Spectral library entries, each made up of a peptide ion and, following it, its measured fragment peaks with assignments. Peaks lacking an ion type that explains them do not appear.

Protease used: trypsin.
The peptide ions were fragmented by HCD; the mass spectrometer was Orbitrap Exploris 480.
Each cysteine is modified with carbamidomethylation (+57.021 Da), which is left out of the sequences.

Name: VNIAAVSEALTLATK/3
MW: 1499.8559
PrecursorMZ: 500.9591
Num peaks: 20
129.102 100 y1-H2O
130.086 34 y1-NH3
147.113 65 y1
214.119 61 b2
242.150 19 internal AAV
248.161 39 y2
268.166 17 internal ALT-H2O
286.177 20 internal ALT
299.171 19 internal NIA
319.199 43 y3
327.202 22 b3
370.209 25 internal NIAA
432.282 39 y4
469.279 51 b5
533.329 88 y5
568.348 20 b6
646.413 65 y6
717.450 53 y7
846.491 29 y8
933.525 21 y9
Assignment confidence: 99%

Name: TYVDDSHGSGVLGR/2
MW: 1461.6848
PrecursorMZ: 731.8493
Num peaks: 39
110.071 11 Imm-H
136.076 9 Imm-Y
175.119 8 y1
225.098 4 internal SH
232.141 12 y2
235.144 4 internal YV-CO
237.124 100 a2
263.140 3 internal YV
265.119 62 b2
328.199 3 y3-NH3
330.130 3 internal VDD
345.224 10 y3
364.186 6 b3
391.717 19 y8^2+
435.233 12 y9^2+
479.213 3 b4
492.746 13 y10^2+
501.314 11 y5
541.253 4 y11-H2O^2+
550.260 27 y11^2+
588.346 16 y6
590.789 5 y12-H2O^2+
599.794 41 y12^2+
645.367 79 y7
681.326 15 y13^2+
722.844 10 p-H2O^2+
782.426 37 y8
790.335 5 a7
800.321 4 b7-H2O
818.331 4 b7
851.445 3 y9-H2O
869.458 38 y9
984.485 27 y10
1019.405 3 b10
1081.502 4 y11-H2O
1082.486 4 y11-NH3
1099.512 62 y11
1118.471 4 b11
1198.580 40 y12
Assignment confidence: 99%

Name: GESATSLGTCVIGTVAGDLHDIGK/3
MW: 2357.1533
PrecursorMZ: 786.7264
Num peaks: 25
110.071 49 Imm-H
129.102 100 y1-H2O
130.086 24 y1-NH3
147.113 47 y1
159.076 51 a2
187.071 57 b2
204.134 26 y2
256.093 40 b3-H2O
274.104 24 b3
317.219 21 y3
319.108 16 internal GTC
327.130 23 b4-H2O
366.178 17 internal DLH
418.175 17 internal GTCV
432.249 16 y4
569.303 21 y5
682.388 23 y6
854.436 47 y8
907.458 30 y9-H2O
925.473 69 y9
1024.544 27 y10
1125.592 20 y11
1164.598 17 y12-H2O
1182.613 100 y12
1295.697 50 y13
Assignment confidence: 99%

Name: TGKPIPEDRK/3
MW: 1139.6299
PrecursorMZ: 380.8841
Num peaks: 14
112.087 7 Imm-R-NH3
129.102 100 y1-H2O
130.086 12 y1-NH3
147.113 15 y1
152.111 7 y2^2+
287.172 8 b3
303.214 8 y2
322.672 42 y5^2+
418.241 19 y3
497.308 20 b5
529.273 7 y4-H2O
547.283 33 y4
644.336 96 y5
854.472 13 y7
Assignment confidence: 99%

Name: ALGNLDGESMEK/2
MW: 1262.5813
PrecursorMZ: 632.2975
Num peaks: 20
129.102 33 y1-H2O
130.086 11 y1-NH3
147.113 21 y1
157.133 100 a2
185.128 34 b2
242.150 10 b3
258.145 10 y2-H2O
276.155 10 y2
285.156 10 internal LGN
339.168 7 b4-NH3
356.194 6 b4
407.197 7 y3
494.228 23 y4
623.269 4 y5
680.291 38 y6
795.318 45 y7
908.402 19 y8
1022.446 8 y9
1062.445 9 y10-NH3
1079.467 48 y10
Assignment confidence: 99%

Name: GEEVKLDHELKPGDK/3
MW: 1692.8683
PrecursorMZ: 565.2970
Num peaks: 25
110.071 100 Imm-H
129.102 85 y1-H2O
130.086 16 y1-NH3
147.113 28 y1
159.076 61 a2
187.071 65 b2
270.109 12 internal PGD
288.119 13 a3
316.114 26 b3
398.203 13 y4-H2O
416.214 76 y4
462.251 20 y8^2+
519.248 11 b9^2+
544.311 16 y5
559.626 11 p-NH3^3+
576.305 15 y10^2+
640.353 26 y11^2+
657.393 20 y6
689.889 16 y12^2+
745.404 15 y13-H2O^2+
754.409 15 y13^2+
754.910 16 y13^2+ 13C
771.387 13 b7
786.435 17 y7
1038.517 10 y9
Assignment confidence: 99%